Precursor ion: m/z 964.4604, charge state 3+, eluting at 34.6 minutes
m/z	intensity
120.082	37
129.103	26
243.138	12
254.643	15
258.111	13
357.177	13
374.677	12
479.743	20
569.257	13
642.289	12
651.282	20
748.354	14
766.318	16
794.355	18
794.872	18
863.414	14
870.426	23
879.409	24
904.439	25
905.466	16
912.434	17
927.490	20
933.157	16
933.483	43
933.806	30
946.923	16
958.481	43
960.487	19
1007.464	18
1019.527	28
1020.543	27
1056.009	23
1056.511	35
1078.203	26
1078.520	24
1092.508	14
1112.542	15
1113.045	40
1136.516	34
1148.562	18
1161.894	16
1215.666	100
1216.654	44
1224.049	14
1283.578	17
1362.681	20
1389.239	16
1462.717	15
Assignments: [(1019.527, "y10"), (1215.666, "y12"), (1362.681, "y13"), (651.282, "b6"), (766.318, "b7"), (879.409, "b8"), (1007.464, "b9"), (1136.516, "b10"), (1283.578, "b11"), (642.289, "b11(2+)"), (1112.542, "y20-17(2+)"), (120.082, "immonium F")]
What it could be: {"HADNNVDIQEFM(ox)VM(ox)PVGAANFAEALR": "90%"}
Mods: oxidation on M12 and oxidation on M14
Chemical formula: C124H191N35O41S2
Theoretical neutral mass: 2890.3378 Da
Precursor mass error: +7.5 ppm
Intensity explained: 31%
Backbone bonds with an ion: 9 of 25
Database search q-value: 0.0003
Protein: Enolase (eno, A0A8S0W6A8)
Species: Acididesulfobacillus acetoxydans
Observed mass: 2890.359 Da

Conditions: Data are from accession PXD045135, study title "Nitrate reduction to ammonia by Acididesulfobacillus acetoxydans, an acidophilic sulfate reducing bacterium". Organism of origin: Acididesulfobacillus acetoxydans. Recorded for this sample: strain: DSM 29876; material: cells; medium: anoxic basal medium with glycerol and yeast extract; time: mid-exponential phase; treatment: nitrate as electron acceptor (20 mM nitrate). The proteins underwent trypsin digestion. Instrument = Orbitrap Exploris 480; fragmentation = HCD.